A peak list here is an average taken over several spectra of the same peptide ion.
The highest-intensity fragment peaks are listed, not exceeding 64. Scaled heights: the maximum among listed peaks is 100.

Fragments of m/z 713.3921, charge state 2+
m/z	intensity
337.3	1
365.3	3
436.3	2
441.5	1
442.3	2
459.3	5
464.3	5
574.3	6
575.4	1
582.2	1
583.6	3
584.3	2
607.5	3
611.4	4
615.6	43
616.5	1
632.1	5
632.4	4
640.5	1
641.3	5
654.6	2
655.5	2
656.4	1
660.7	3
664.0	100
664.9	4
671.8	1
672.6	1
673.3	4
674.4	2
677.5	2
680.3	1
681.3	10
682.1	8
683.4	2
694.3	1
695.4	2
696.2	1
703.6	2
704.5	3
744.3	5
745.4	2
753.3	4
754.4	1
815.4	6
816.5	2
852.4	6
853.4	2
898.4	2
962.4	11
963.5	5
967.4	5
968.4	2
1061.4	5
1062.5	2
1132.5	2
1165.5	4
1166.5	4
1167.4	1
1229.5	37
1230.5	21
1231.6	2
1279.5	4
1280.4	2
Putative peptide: VPPAVM[Oxidation]AAVDQALK
Confidence: confident
Other candidates: none
Modifications: oxidation on M6 | Chemical formula: C63H108N16O19S | Calculated mass: 1424.7697 Da | Cleavages seen: 11 of 13 | Species: Rattus norvegicus | Residues the ladder does not order: P3-A4, Q11-A12
Labelled peaks: y_13^2 at 664.0; y_12^2 at 615.6; y_12 at 1229.5; y_12 iso1 at 1230.5; y_9 at 962.4; y_5 at 574.3; y_8 at 815.4; b_9 at 852.4; b_10 at 967.4; y_4 at 459.3; y_7 at 744.3; b_5 at 464.3; y_9 iso1 at 963.5; y_10 at 1061.4; y_6 at 673.3; b_8 at 753.3; b_13 at 1279.5; b_12 at 1166.5; p-H2O^2 at 704.5; y_8 iso1 at 816.5; y_10 iso1 at 1062.5; b_9 iso1 at 853.4; b_10 iso1 at 968.4; b_13 iso1 at 1280.4; y_7 iso1 at 745.4; y_6 iso1 at 674.4; b_8 iso1 at 754.4; y_5 iso1 at 575.4; b_12 iso1 at 1167.4

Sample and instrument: This one is from Rattus norvegicus. The experiment used CID for fragmentation. Fragments were measured at unit resolution, so match them within 0.5 m/z.